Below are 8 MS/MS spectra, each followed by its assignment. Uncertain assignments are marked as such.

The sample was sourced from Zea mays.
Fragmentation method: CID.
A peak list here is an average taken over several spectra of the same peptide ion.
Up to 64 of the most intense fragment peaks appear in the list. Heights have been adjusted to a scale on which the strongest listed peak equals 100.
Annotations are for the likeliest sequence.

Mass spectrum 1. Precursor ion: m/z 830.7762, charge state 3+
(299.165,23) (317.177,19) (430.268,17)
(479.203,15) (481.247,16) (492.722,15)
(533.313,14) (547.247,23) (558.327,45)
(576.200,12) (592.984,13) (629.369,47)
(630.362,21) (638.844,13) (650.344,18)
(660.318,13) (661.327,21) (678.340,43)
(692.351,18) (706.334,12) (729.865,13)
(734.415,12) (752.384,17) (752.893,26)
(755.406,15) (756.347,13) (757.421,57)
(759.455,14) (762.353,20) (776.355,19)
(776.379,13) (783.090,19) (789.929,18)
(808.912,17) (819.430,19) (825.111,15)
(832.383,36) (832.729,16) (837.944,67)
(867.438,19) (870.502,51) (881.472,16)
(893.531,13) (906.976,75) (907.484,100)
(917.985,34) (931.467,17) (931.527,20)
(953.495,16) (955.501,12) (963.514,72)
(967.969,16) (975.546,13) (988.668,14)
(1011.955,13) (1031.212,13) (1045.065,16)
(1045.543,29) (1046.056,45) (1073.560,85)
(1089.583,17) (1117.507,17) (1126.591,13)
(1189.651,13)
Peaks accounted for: 430.27 = y4; 481.25 = internal PVFH; 547.25 = b6-H2O; 558.33 = y6; 629.37 = y7; 630.36 = y7 isotope; 650.34 = a7; 660.32 = b7-H2O; 678.34 = b7; 757.42 = y8; 808.91 = y15 2+; 867.44 = b16 2+; 870.50 = y9; 906.98 = y17 2+; 907.48 = y17 2+ isotope; 931.47 = b17 2+; 963.51 = y18 2+; 1045.07 = y19 2+; 1073.56 = y20 2+
Matches:
- GSSLGYIPVFHFSEVLQAGAGVVR 0.90

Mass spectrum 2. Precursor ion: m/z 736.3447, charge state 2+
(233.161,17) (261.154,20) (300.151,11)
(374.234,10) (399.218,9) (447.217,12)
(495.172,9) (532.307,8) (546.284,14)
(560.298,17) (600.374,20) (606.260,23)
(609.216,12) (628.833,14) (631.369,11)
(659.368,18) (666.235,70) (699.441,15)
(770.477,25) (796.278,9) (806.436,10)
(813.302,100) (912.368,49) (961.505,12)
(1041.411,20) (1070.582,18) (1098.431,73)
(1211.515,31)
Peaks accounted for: 233.16 = a2; 261.15 = b2; 300.15 = internal IGE; 374.23 = b3; 399.22 = internal IGEV; 495.17 = y3; 532.31 = a5; 560.30 = b5; 606.26 = y10 2+; 609.22 = y4; 631.37 = a6; 659.37 = b6; 666.24 = y5; 796.28 = y6-NH3; 806.44 = b7; 813.30 = y6; 912.37 = y7; 1041.41 = y8; 1098.43 = y9; 1211.52 = y10
Matches:
- FLIGEVFGNC[Carbamidomethyl]C[Carbamidomethyl]R 0.99

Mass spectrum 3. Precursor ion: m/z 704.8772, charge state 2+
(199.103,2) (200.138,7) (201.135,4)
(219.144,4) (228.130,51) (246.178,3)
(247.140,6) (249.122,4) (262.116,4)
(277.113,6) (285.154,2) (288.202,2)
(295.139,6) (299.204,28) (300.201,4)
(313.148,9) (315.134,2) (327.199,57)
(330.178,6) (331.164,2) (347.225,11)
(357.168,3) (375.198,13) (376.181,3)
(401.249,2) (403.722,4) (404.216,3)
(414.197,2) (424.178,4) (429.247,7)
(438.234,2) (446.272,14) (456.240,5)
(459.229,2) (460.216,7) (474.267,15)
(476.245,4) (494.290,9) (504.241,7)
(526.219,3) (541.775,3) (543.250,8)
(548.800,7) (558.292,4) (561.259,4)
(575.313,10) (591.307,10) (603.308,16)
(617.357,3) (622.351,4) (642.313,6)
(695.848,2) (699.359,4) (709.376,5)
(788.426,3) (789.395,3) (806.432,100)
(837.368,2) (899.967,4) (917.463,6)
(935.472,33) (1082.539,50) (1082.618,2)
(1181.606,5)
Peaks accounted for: 200.14 = a3; 219.14 = internal VF-CO; 228.13 = b3; 246.18 = y2; 247.14 = internal VF; 249.12 = internal FT; 277.11 = internal FE; 295.14 = internal PSQ-H2O; 299.20 = a4; 313.15 = internal PSQ; 327.20 = b4; 347.23 = y3; 376.18 = internal VFE; 403.72 = y7 2+; 446.27 = a5; 460.22 = internal PSQF; 474.27 = b5; 476.25 = internal QFTV; 494.29 = y4; 541.78 = y9 2+; 561.26 = internal PSQFT; 575.31 = a6; 591.31 = y10 2+; 603.31 = b6; 622.35 = y5; 709.38 = y6; 788.43 = y7-H2O; 806.43 = y7; 917.46 = y8-H2O; 935.47 = y8; 1082.54 = y9; 1181.61 = y10
Matches:
- GGLVFEPSQFTVK 0.99

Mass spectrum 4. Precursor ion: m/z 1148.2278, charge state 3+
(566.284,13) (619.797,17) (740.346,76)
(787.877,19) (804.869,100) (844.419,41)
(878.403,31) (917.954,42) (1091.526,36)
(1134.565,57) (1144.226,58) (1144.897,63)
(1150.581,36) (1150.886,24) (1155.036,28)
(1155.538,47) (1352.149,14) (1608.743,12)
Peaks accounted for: 566.28 = y4; 619.80 = y10 2+; 740.35 = b7; 804.87 = y14 2+; 878.40 = y15 2+; 1091.53 = y9; 1134.57 = b11; 1155.04 = y20 2+; 1155.54 = y20 2+ isotope; 1352.15 = y24 2+; 1608.74 = y14
Matches:
- GPLQQTDPPSIPVDELFPSGEFPEGEIQQYK 0.60
- none of these 0.40

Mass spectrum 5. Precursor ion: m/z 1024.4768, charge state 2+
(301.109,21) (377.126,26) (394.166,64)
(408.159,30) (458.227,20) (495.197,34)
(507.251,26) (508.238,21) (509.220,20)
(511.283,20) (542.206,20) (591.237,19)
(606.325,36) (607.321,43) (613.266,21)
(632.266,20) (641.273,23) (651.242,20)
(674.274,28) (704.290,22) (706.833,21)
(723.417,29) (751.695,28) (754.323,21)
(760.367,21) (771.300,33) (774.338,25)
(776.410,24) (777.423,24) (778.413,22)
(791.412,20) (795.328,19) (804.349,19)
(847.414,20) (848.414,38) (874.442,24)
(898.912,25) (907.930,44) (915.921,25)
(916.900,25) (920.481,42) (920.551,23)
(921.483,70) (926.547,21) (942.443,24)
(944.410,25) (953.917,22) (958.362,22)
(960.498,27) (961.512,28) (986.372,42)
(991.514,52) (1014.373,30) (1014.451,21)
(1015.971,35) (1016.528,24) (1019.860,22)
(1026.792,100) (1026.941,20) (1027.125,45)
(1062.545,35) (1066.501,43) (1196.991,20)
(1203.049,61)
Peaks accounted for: 377.13 = b3-H2O; 394.17 = y3; 507.25 = y4; 542.21 = b4; 606.33 = y5; 613.27 = a5; 641.27 = b5; 776.41 = y7; 898.91 = y17-NH3 2+; 920.48 = y9; 942.44 = y18-NH3 2+; 986.37 = b8; 991.51 = y10; 1015.97 = precursor-NH3 2+; 1062.55 = y11
Matches:
- FSC[Carbamidomethyl]FVESEAAGSAVVISC[Carbamidomethyl]K 0.99

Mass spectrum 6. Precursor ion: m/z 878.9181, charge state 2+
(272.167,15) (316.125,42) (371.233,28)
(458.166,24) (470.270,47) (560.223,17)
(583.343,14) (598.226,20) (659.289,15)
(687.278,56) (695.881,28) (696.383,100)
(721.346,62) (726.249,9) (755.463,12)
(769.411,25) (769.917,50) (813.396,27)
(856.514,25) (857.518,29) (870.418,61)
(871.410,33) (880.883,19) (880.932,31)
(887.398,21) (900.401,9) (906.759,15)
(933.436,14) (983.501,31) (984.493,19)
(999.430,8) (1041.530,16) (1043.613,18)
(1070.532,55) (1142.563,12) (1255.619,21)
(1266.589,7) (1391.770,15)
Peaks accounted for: 272.17 = y2; 316.13 = b2; 470.27 = y4; 583.34 = y5; 598.23 = b5-H2O; 659.29 = a6; 687.28 = b6; 721.35 = y14 2+; 813.40 = y7; 870.42 = y8; 871.41 = y8 isotope; 887.40 = b8; 983.50 = y9; 984.49 = y9 isotope; 1070.53 = y10; 1255.62 = y13
Matches:
- EWWGGASLGDDLPTPR 0.99

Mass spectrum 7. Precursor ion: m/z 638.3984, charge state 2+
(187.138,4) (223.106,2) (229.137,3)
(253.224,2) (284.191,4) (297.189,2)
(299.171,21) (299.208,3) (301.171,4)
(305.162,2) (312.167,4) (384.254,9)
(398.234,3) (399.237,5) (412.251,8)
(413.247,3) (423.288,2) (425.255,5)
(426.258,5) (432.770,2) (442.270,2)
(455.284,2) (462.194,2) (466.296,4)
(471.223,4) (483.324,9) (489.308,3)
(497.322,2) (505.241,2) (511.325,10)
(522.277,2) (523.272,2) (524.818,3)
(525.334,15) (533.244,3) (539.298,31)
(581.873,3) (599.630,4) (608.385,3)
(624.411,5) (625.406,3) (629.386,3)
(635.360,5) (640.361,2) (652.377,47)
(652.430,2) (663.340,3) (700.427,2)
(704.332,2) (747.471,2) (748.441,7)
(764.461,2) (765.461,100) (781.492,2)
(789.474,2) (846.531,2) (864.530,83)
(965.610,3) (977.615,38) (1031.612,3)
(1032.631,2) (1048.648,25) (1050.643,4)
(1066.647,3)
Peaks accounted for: 284.19 = internal ALV; 299.17 = b4; 312.17 = y2; 384.25 = a5; 412.25 = b5; 425.26 = y3; 432.77 = y7 2+; 483.32 = a6; 489.31 = y8 2+; 511.33 = b6; 522.28 = y4-NH3; 524.82 = y9 2+; 539.30 = y4; 624.41 = b7; 625.41 = b7 isotope; 629.39 = precursor-H2O 2+; 635.36 = y5-NH3; 652.38 = y5; 748.44 = y6-NH3; 765.46 = y6; 864.53 = y7; 977.62 = y8; 1031.61 = y9-NH3; 1032.63 = y9-NH3 isotope; 1048.65 = y9
Matches:
- GGIALVLLNLHR 0.99

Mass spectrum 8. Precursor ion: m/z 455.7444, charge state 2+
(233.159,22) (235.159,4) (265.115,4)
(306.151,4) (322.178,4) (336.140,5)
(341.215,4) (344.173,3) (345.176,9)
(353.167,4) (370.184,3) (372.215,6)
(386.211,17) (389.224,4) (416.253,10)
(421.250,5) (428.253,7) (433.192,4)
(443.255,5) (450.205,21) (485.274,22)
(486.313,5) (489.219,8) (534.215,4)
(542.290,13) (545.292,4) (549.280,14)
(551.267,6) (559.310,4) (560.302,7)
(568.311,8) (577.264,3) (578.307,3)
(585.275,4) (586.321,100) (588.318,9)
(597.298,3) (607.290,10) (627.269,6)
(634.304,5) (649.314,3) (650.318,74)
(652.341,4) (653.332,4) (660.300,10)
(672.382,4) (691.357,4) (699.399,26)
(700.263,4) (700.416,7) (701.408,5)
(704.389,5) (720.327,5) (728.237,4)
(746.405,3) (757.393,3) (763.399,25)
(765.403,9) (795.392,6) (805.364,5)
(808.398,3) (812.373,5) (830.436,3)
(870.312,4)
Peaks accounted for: 233.16 = a2; 386.21 = y3-CH4SO; 433.19 = y3-NH3; 443.26 = b4-H2O; 450.21 = y3; 549.28 = y4; 650.32 = y5; 746.41 = y6-NH3; 763.40 = y6
Matches:
- FLTVM[Oxidation]QR 0.99